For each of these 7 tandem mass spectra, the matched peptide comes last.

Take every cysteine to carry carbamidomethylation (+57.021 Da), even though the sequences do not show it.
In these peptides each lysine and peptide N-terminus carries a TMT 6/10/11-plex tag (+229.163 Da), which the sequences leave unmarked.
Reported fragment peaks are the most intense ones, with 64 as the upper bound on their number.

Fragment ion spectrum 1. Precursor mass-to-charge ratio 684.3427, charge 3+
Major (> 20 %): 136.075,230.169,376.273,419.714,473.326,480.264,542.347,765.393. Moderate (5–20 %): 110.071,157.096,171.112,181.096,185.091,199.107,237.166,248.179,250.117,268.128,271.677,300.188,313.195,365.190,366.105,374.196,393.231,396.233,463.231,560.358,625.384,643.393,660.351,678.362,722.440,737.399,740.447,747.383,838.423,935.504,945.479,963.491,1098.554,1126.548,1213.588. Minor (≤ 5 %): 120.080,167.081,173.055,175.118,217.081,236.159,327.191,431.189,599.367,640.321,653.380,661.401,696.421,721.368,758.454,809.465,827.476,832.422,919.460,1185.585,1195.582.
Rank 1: YSPTSPTYSPTS[+79.9663]PK (highly likely, 95%)
Protein: DNA-directed RNA polymerase II subunit RPB1 (POLR2A, P24928)
Labelled peaks:
473.326  y2
765.393  b5
136.075  immonium Y
542.347  y3-H3PO4
419.714  y5^2+
480.264  b2
230.169  cleaved tag
376.273  y1
963.491  b7
678.362  b4
271.677  y3-H3PO4^2+
945.479  b7-H2O
747.383  b5-H2O
171.112  PT-CO internal
181.096  PT-H2O internal
199.107  PT internal
740.447  y5-H3PO4
1213.588  b9
393.231  b1
643.393  y4-H3PO4
737.399  a5
237.166  y2^2+
1126.548  b8
838.423  y5
660.351  b4-H2O
366.105  PTS[+79.9663] internal
1098.554  a8
185.091  SP internal
463.231  y6^2+
157.096  SP-CO internal
935.504  a7
1195.582  b9-H2O
827.476  y6-H3PO4
640.321  y3
167.081  SP-H2O internal
1185.585  a9

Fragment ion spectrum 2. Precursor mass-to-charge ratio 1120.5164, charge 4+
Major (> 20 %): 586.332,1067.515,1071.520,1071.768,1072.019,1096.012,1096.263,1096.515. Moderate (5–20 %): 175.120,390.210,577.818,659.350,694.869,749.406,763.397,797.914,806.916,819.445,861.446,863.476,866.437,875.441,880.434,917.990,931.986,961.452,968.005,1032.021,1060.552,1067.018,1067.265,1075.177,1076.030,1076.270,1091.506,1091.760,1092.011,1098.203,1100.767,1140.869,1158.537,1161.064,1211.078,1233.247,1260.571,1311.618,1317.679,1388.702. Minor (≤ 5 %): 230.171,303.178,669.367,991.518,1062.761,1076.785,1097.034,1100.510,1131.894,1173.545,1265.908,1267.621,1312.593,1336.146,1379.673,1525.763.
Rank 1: NRPGLSYHYAHSHLAEEEGEDKEDS[+79.9663]QPPT[+79.9663]PVSQR (almost certain, 99%)
Protein: Zinc finger protein ubi-d4 (DPF2, Q92785) | Protein positions: 220-253
Labelled peaks:
1096.263  parent-H3PO4^4+ isotope
586.332  y5
1096.515  parent-H3PO4^4+ 2nd isotope
1096.012  parent-H3PO4^4+
1075.177  b24^3+
961.452  y8
931.986  b14^2+
875.441  b13^2+
694.869  b10^2+
763.397  b11^2+
390.210  y3
1311.618  b21^2+
577.818  b8^2+
659.350  b9^2+
863.476  y8-H3PO4
806.916  b12^2+
175.120  y1
1161.064  b18^2+
1032.021  b16^2+
1158.537  y10-H3PO4
866.437  b13-H2O^2+
797.914  b12-H2O^2+
1317.679  b9
880.434  y13-H3PO4^2+
230.171  cleaved tag
669.367  y6-H3PO4
303.178  y2
1525.763  b11
1173.545  b26^3+
991.518  y9-H3PO4

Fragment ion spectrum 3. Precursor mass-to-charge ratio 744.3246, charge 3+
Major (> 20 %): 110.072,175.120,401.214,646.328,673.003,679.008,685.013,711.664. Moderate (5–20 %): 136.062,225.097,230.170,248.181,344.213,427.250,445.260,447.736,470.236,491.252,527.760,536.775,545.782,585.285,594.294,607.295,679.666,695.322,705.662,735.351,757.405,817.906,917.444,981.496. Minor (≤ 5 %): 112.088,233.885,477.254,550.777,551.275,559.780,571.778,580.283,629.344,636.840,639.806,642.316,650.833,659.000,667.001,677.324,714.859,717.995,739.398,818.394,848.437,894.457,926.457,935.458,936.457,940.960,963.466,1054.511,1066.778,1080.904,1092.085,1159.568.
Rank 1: NTPSQHSHS[+79.9663]IQHS[+79.9663]PER (highly likely, 90%); alternatively NTPSQHS[+79.9663]HSIQHS[+79.9663]PER (less likely, 5%)
Protein: Bcl-2-associated transcription factor 1 (BCLAF1, Q9NYF8) | Protein positions: 256-271
Labelled peaks for the leading candidate:
110.072  immonium H
401.214  y3
175.120  y1
711.664  parent-H3PO4^3+
757.405  b5
607.295  y5-H3PO4
594.294  b9-H3PO4^2+
445.260  b2
230.170  cleaved tag
470.236  y4-H3PO4
735.351  y6-H3PO4
491.252  b7^2+
344.213  b1
981.496  b7
447.736  b6^2+
427.250  b2-H2O
225.097  HS internal
629.344  b4
650.833  b10-H3PO4^2+
714.859  b11-H3PO4^2+
559.780  b8^2+
739.398  b5-H2O
848.437  y7-H3PO4
112.088  immonium R-NH3
551.275  b8-H2O^2+ isotope
550.777  b8-H2O^2+
894.457  b6

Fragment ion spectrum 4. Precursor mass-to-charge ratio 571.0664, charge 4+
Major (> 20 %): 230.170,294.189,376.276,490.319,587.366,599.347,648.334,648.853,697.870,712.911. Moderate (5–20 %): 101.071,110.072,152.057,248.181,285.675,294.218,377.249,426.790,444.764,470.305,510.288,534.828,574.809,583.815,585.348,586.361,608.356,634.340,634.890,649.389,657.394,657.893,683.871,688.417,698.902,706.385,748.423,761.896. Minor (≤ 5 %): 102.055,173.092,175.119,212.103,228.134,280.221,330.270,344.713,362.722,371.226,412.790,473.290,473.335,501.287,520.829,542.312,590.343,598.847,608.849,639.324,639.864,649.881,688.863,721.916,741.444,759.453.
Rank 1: KPS[+79.9663]VSEEVQATPNK (highly likely, 95%)
Protein: G patch domain-containing protein 8 (GPATCH8, Q9UKJ3) | Protein positions: 1105-1118
Labelled peaks:
587.366  y3
648.334  b7^2+
599.347  b7-H3PO4^2+
294.189  y3^2+
490.319  y2
376.276  y1
697.870  b8^2+
230.170  cleaved tag
712.911  b9-H3PO4^2+
101.071  immonium Q
583.815  b6^2+
761.896  b9^2+
534.828  b6-H3PO4^2+
426.790  b4-H3PO4^2+
510.288  b5-H2O^2+
294.218  b1^2+
574.809  b6-H2O^2+
748.423  b10-H3PO4^2+
285.675  y3-NH3^2+
470.305  b5-H3PO4^2+
688.417  y4
371.226  y5-H2O^2+
741.444  y5-H2O
639.324  b7-H2O^2+
688.863  b8-H2O^2+
473.290  y2-NH3
759.453  y5
344.713  y4^2+
102.055  immonium E
228.134  VQ internal
173.092  AT internal
212.103  PN internal

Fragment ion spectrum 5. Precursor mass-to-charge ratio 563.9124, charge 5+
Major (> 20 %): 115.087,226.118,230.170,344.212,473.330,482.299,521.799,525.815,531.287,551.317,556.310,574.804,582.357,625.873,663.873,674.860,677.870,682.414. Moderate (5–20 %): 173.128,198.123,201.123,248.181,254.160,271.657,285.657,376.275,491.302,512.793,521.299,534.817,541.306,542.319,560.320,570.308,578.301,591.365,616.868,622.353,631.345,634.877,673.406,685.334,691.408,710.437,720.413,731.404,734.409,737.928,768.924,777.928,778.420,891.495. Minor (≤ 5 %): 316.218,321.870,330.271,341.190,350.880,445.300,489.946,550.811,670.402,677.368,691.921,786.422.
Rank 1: NPEDKSPQLSLSPRPAS[+79.9663]PK (almost certain, 98%)
Protein: Protein Wiz (WIZ, O95785) | Protein positions: 1001-1019
Labelled peaks:
677.870  b8^2+
625.873  y10-H3PO4^2+
521.799  b5^2+
344.212  b1
473.330  y2
556.310  b6-H2O^2+
525.815  y8-H3PO4^2+
682.414  y11-H3PO4^2+
230.170  cleaved tag
582.357  y9-H3PO4^2+
482.299  y7-H3PO4^2+
574.804  y8^2+
226.118  PQ internal
674.860  y10^2+
531.287  y7^2+
631.345  y9^2+
173.128  LS-CO internal
768.924  b10-H2O^2+
685.334  b4
731.404  y11^2+
376.275  y1
710.437  y5-H3PO4
734.409  b9^2+
201.123  LS internal
777.928  b10^2+
570.308  b3
512.793  b5-H2O^2+
254.160  PR internal
542.319  DKS-H2O internal
560.320  DKS internal
198.123  PQ-CO internal
316.218  a1
341.190  SPR internal
786.422  y12-H2O^2+
445.300  KS internal
670.402  KSPQ internal

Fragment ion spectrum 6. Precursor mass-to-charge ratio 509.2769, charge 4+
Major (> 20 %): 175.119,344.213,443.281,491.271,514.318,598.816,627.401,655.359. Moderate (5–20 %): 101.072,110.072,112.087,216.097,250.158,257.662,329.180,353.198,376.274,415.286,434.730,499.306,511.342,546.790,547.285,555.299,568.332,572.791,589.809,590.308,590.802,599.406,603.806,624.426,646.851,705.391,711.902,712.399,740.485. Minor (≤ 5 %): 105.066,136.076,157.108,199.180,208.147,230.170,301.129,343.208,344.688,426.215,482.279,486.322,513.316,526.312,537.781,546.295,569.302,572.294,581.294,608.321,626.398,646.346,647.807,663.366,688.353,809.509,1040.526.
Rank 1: NVALLSQLYHS[+79.9663]PARR (almost certain, 99%)
Protein: ELAV-like protein 1 (ELAVL1, Q15717) | Protein positions: 192-206
Labelled peaks:
514.318  b3
627.401  b4
598.816  y10-H3PO4^2+
443.281  b2
655.359  y11-H3PO4^2+
344.213  b1
175.119  y1
491.271  y8-H3PO4^2+
434.730  y7-H3PO4^2+
353.198  y6-H3PO4^2+
216.097  SQ internal
250.158  y4^2+
415.286  a2
712.399  y12-H3PO4^2+ isotope
555.299  y9-H3PO4^2+
711.902  y12-H3PO4^2+
740.485  b5
499.306  y4
110.072  immonium H
329.180  LSQ internal
568.332  y5-H3PO4
112.087  immonium R-NH3
101.072  immonium Q
705.391  y6-H3PO4
599.406  a4
301.129  YH internal
230.170  cleaved tag
486.322  a3
482.279  y4-NH3
647.807  y10^2+
157.108  y1-H2O
136.076  immonium Y
809.509  b6-H2O

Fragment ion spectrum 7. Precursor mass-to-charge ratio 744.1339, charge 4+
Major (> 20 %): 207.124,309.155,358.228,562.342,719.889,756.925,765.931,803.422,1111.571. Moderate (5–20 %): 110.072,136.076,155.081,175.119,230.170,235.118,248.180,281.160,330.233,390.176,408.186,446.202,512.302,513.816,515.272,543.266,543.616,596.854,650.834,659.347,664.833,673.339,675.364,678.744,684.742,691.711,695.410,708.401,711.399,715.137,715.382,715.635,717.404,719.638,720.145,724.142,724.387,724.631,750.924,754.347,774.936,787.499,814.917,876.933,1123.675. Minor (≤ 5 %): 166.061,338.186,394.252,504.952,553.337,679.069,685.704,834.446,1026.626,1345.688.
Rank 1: QPGYQPPNPHPGPSS[+79.9663]PPAAPASKR (highly likely, 95%)
Protein: Ribonuclease P protein subunit p25 (RPP25, Q9BUL9) | Protein positions: 148-171
Labelled peaks:
562.342  y9^2+
803.422  b5
358.228  b1
719.889  parent-H3PO4^4+ isotope
765.931  y14-H3PO4^2+
309.155  PPN internal
1111.571  b8
207.124  PH-CO internal
720.145  parent-H3PO4^4+ 2nd isotope
719.638  parent-H3PO4^4+
235.118  PH internal
675.364  b4
230.170  cleaved tag
673.339  b10^2+
513.816  y8^2+
1123.675  y9
876.933  b15-H3PO4^2+
814.917  y14^2+
110.072  immonium H
596.854  y10-H3PO4^2+
330.233  a1
512.302  b3
136.076  immonium Y
543.266  PPNPH internal
787.499  y5
175.119  y1
155.081  PG internal
446.202  PGYQ internal
717.404  y13-H3PO4^2+
664.833  b10-NH3^2+
543.616  y14^3+
394.252  y5^2+
553.337  y9-H2O^2+
1345.688  b10
1026.626  y8

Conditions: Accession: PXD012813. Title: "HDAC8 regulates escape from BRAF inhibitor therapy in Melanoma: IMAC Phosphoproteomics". The sample was obtained from Homo sapiens. Spectrometer: Q Exactive.